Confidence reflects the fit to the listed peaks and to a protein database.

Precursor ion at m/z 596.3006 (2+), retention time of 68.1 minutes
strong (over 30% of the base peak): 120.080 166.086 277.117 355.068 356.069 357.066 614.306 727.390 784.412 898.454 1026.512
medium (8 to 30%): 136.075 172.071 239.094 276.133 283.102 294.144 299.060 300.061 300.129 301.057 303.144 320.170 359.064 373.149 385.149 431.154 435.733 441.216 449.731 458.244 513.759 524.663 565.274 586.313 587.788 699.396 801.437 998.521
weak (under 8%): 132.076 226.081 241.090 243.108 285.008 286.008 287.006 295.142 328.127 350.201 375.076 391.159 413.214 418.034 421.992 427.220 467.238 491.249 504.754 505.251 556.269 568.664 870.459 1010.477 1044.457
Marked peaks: y1+ +F 166.086 | y2+ +Q 294.144 | b2+ +YR 320.170 | b3+ +F 467.238 | b4+ +F 614.306 | b5+ +L 727.390 | b6+ +G 784.412 | b7+ +N 898.454 | b7++ 449.731 | b8+ +Q 1026.512 | b8++ 513.759 | y2-H2O+ 276.133 | y2-NH3+ 277.117 | y3-NH3+ 391.159 | b2-NH3+ 303.144 | b7-NH3++ 441.216 | b8-H2O++ 504.754 | b8-NH3++ 505.251 | a4+ 586.313 | a5+ 699.396 | a7+ 870.459 | a8+ 998.521 | parent-NH3++ 587.788 | internal GN 172.071 | internal NQ 243.108 | internal FF 295.142 | internal GNQ 300.129 | internal LGNQ 413.214 | imm(F) 120.080 | imm(Y) 136.075
Peptide call: YRFFLGNQF, 99%
Elemental formula: C59H78N14O13; Organism: Homo sapiens

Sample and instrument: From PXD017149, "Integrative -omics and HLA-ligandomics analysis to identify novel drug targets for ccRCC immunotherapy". Sample origin: Homo sapiens. Recorded for this sample: material: tumor tissue; clinical group: clear cell renal cell carcinoma; extract: HLA class I peptides (W6/32 immunoprecipitation). The peptides were analyzed without enzymatic digestion. Tandem mass spectra were obtained on LTQ Orbitrap by means of HCD fragmentation.